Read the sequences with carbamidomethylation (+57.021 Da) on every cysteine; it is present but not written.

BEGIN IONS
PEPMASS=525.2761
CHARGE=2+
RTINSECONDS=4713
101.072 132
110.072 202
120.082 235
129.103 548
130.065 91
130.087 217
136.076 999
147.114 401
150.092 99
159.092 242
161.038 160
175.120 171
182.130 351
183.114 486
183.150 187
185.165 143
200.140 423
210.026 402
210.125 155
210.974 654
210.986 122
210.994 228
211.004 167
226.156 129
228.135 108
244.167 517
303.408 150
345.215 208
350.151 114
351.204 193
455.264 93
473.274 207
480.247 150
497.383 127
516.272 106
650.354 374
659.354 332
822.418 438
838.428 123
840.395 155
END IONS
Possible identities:
1) QVYWQTPK [0.99]
Elemental formula: C50H72N12O13; Error: +3.3 ppm; Share of listed intensity explained: 52%; Protein's organism: Drosophila melanogaster; Observed mass: 1048.538 Da
Annotation: immonium Y at 136.08, y1-H2O at 129.10, y2 at 244.17, y6 at 822.42, a2 at 200.14, y1 at 147.11, y5 at 659.35, immonium W at 159.09, y1-NH3 at 130.09, y3 at 345.22, y4 at 473.27, b2-H2O at 210.13, a1 at 101.07, y2-H2O at 226.16, internal YW at 350.15, b2 at 228.14, precursor-H2O^2+ at 516.27, y4-H2O at 455.26

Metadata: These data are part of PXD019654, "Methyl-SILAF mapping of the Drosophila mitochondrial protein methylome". Biological source: Drosophila melanogaster. Digestion enzyme: trypsin. Note that fragmentation was by HCD.